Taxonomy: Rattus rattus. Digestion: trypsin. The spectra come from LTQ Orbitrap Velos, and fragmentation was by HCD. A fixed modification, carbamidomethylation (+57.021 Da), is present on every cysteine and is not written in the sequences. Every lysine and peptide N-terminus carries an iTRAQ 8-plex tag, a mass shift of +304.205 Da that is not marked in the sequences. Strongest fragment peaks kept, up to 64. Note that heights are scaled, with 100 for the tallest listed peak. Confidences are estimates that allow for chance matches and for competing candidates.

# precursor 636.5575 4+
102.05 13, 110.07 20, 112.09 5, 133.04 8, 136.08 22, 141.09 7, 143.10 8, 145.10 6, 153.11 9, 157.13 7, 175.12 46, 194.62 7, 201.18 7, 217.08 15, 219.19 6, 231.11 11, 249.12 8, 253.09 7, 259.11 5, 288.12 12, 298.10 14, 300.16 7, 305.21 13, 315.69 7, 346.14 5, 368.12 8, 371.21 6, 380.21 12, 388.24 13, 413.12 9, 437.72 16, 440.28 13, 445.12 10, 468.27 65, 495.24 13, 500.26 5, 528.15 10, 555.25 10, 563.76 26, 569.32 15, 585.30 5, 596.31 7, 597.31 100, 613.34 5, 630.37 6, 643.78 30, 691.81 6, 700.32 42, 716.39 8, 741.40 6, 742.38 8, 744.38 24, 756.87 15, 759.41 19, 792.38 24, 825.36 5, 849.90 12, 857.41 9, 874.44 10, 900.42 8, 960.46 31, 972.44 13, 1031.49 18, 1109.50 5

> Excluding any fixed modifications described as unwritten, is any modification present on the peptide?
No, nothing to report.

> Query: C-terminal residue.
Arginine [R].

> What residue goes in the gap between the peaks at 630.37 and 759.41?
The separation is 129.04, consistent with glutamate (E) at residue mass 129.04.

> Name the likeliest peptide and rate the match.
YEFTDALLCHDDELEGRR [near certain, 99%]

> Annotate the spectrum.
597.31: b2
468.27: b1
175.12: y1
700.32: y11^2
960.46: b5
643.78: y10^2
563.76: y9^2
792.38: y13^2
744.38: b3
136.08: Imm-Y
110.07: Imm-H
759.41: y6
1031.49: b6
437.72: y7^2
569.32: a2
217.08: internal TD
756.87: y12^2
298.10: internal CH
388.24: y3
102.05: Imm-E
440.28: a1
305.21: whole tag
495.24: y8^2
972.44: y8-17
380.21: y6^2
849.90: y14^2
288.12: internal TDA
231.11: internal FT-18
528.15: internal CHDD
874.44: y7
555.25: y9-17^2
413.12: internal CHD
857.41: y7-17
742.38: y6-17
716.39: a3
133.04: Imm-C(cam)
900.42: y15^2
249.12: internal FT
368.12: internal HDD
253.09: internal HD
194.62: y3^2
300.16: internal DAL
315.69: y5^2
691.81: y11-17^2
371.21: y3-17
630.37: y5
741.40: y6-18
1109.50: y9-17
500.26: y4-17
112.09: Imm-R-17
613.34: y5-17

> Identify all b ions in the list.
b1, b2, b3, b5 and b6.

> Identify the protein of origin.
Prolyl 3-hydroxylase OGFOD1 (Ogfod1, A0ABK0M6J4, Rattus norvegicus), residues 146 to 163.